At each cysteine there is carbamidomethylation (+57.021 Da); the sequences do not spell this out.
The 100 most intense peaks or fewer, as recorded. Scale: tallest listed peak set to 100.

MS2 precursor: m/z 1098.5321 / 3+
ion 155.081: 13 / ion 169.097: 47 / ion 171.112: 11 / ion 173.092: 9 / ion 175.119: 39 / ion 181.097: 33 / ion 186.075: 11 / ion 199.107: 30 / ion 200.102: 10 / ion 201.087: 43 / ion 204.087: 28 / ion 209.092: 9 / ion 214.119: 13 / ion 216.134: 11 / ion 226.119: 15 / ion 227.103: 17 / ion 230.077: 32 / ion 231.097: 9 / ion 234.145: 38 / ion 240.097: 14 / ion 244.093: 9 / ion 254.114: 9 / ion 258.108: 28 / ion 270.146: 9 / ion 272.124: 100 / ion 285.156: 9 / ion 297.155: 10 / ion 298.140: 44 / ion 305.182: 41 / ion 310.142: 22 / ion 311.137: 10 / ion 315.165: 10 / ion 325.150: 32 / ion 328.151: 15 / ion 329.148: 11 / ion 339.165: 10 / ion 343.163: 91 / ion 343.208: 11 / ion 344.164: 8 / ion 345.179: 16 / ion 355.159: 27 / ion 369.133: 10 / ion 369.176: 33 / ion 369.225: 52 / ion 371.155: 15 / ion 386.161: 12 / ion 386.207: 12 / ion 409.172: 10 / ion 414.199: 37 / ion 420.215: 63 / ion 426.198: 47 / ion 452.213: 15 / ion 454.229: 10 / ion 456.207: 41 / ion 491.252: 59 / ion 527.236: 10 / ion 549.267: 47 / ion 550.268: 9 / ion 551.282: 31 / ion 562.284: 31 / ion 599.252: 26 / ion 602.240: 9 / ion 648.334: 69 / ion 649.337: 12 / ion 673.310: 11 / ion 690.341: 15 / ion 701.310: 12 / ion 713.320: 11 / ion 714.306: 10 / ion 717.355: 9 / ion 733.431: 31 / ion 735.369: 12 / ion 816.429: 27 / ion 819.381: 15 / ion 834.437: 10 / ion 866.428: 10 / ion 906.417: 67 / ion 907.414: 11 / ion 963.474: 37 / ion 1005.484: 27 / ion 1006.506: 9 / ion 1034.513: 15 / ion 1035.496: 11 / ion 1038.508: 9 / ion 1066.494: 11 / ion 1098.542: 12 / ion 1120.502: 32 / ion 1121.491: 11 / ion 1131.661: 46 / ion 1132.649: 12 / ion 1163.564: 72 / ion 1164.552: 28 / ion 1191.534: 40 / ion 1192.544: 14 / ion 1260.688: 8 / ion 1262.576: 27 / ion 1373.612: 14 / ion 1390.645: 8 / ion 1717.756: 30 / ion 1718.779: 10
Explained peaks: 216.134 is y2-H2O+; 234.145 is y2+; 254.114 is b3-H2O+; 258.108 is int(AAD); 272.124 is b3+; 298.140 is int(AEP); 305.182 is y3+; 310.142 is int(EPT-H2O); 311.137 is int(EQA-H2O); 315.165 is a4+; 325.150 is b4-H2O+; 328.151 is int(EPT); 329.148 is int(EQA); 343.163 is b4+; 344.164 is b4+ 13C; 355.159 is int(PQE); 369.176 is int(EAAP); 414.199 is b5+; 420.215 is y4+; 452.213 is int(PPQE); 454.229 is int(PQEV); 456.207 is int(PTEQ); 491.252 is y5+; 549.267 is int(PPPQE); 550.268 is int(PPPQE) 13C; 551.282 is int(PPQEV); 562.284 is y6+; 648.334 is int(PPPQEV); 649.337 is int(PPPQEV) 13C; 673.310 is y7-NH3+; 690.341 is y7+; 819.381 is y8+; 906.417 is y9+; 907.414 is y9+ 13C; 1005.484 is y10+; 1120.502 is y11+; 1191.534 is y12+; 1192.544 is y12+ 13C; 1262.576 is y13+; 1373.612 is y14-NH3+; 1390.645 is y14+
Possible peptides: {"AAEAAPPPQEVSVEAEPTEQAADVSEQAADASK": "probable"}
PTMs: none | Chemical formula: C137H217N37O57 | Mass error: +16.0 ppm | Intensity explained: 53% | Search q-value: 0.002 | Residues the ladder does not order: A1-E3, P6-E19, S32-K33

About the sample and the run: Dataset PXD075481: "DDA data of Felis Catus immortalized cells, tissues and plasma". Sampled organism(s): Felis catus. Sample details: material: brain tissue; health: healthy. The protease here was trypsin. Instrument: Q Exactive HF, HCD.